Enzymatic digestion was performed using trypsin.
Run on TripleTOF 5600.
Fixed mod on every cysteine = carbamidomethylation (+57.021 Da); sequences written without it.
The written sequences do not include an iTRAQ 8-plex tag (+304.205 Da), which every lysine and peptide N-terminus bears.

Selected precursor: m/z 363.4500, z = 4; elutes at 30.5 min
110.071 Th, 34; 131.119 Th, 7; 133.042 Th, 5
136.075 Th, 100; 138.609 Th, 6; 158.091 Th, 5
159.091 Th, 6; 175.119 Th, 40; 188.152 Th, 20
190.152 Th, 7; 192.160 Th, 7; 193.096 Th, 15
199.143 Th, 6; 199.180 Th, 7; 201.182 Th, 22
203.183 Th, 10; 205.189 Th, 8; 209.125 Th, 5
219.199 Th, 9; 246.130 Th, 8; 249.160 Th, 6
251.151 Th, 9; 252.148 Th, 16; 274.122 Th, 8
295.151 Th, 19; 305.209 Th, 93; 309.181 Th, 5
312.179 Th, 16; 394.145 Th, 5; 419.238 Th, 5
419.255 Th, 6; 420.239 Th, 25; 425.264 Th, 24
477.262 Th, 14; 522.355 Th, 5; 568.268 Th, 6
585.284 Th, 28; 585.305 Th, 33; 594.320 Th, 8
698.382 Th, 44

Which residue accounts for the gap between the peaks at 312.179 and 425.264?
Difference 113.085, in line with leucine or isoleucine (L/I) (residue mass 113.084).

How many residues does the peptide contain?
9 residues long.

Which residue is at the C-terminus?
Arginine (R).

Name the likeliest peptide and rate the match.
DGYILCLHR (prob. 0.99)

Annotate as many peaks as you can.
y1 175.119, y2 312.179, y3 425.264, y5 698.382, b1 420.239, b2 477.262, y1-NH3 158.091, y2-NH3 295.151, y4-NH3 568.268, int. LC-CO 246.130, int. LH 251.151, int. LC 274.122, Imm-H 110.071, Imm-C(cam) 133.042, Imm-Y 136.075